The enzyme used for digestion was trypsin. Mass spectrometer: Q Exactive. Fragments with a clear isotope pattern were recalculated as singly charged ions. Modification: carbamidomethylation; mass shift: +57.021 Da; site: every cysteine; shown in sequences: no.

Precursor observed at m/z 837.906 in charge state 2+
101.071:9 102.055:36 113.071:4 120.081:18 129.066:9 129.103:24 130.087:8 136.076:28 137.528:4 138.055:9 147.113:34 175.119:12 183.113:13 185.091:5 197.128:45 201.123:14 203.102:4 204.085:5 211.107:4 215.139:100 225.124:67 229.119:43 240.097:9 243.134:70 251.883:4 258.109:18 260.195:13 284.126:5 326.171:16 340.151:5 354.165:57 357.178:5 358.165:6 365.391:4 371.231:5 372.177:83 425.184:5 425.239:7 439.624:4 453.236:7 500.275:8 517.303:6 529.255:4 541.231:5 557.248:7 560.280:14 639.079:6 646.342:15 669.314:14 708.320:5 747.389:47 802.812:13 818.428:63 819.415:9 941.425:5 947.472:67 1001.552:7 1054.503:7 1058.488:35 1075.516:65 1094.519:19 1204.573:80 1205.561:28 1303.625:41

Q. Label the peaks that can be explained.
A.
ion	m/z
imm Q	101.07
a1	102.06
y1-H2O	129.10
y1-NH3	130.09
y1	147.11
int(EV-CO)	201.12
int(EV-H2O)	211.11
a2	215.14
b2-H2O	225.12
int(EV)	229.12
int(EQ-H2O)	240.10
b2	243.13
int(EQ)	258.11
y2	260.20
b3-H2O	354.17
int(VEQ)	357.18
y3-H2O	371.23
b3	372.18
b4-H2O	453.24
y4-NH3	500.28
y4	517.30
y9-H2O 2+	529.26
y5	646.34
y12-NH3 2+	708.32
y6	747.39
y7	818.43
y8	947.47
y9-NH3	1058.49
y9	1075.52
y10	1204.57
y11	1303.63

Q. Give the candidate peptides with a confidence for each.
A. ELEVEQEATEQEIK, probability 99%